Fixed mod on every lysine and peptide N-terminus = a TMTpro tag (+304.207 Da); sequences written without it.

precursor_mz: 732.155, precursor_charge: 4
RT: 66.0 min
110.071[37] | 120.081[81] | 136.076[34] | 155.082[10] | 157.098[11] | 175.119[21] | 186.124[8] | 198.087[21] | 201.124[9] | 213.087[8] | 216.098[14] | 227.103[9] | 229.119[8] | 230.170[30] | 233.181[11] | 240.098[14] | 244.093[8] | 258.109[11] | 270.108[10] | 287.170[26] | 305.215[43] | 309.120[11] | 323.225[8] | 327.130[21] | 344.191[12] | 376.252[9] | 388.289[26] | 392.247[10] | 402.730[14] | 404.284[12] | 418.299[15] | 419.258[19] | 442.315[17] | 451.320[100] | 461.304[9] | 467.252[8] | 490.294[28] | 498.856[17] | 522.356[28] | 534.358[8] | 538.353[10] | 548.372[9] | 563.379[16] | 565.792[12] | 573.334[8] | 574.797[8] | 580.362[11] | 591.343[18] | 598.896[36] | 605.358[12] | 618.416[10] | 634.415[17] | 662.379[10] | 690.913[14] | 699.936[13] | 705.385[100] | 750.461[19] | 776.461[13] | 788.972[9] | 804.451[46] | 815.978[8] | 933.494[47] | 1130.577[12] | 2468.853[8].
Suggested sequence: NATNVEQSFMTMAAEIKK (near certain)
Formula: C109[13C]21H216N26[15N]6O38S2
Matched intensity: 58%
Bond coverage: 15 of 17
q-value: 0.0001
Taxon: Homo sapiens
Order not shown by the fragments: Q7-F9
Annotation:
451.320 y1 +K
442.315 y2^2 +K
498.856 y3^2 +I
563.379 y4^2 +E
598.896 y5^2 +A
634.415 y6^2 +A
699.936 y7^2 +M
750.461 y8^2 +T
815.978 y9^2 +M
419.258 b1 +N
490.294 b2 +A
591.343 b3 +T
705.385 b4 +N
804.451 b5 +V
933.494 b6 +E
573.334 b3-H2O
1130.577 b8-H2O
776.461 a5
198.087 internal TN-H2O
201.124 internal VE-CO
216.098 internal TN
229.119 internal VE
240.098 internal EQ-H2O
258.109 internal EQ
120.081 immonium F
305.215 whole tag

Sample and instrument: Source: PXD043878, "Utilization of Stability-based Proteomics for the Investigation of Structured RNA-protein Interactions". Sample source (organism): Homo sapiens. Conditions of this sample: strain: LNCaP; material: nuclear lysate. Proteins were digested with trypsin. Fragmentation was carried out by HCD, with Orbitrap Exploris 480 as the instrument.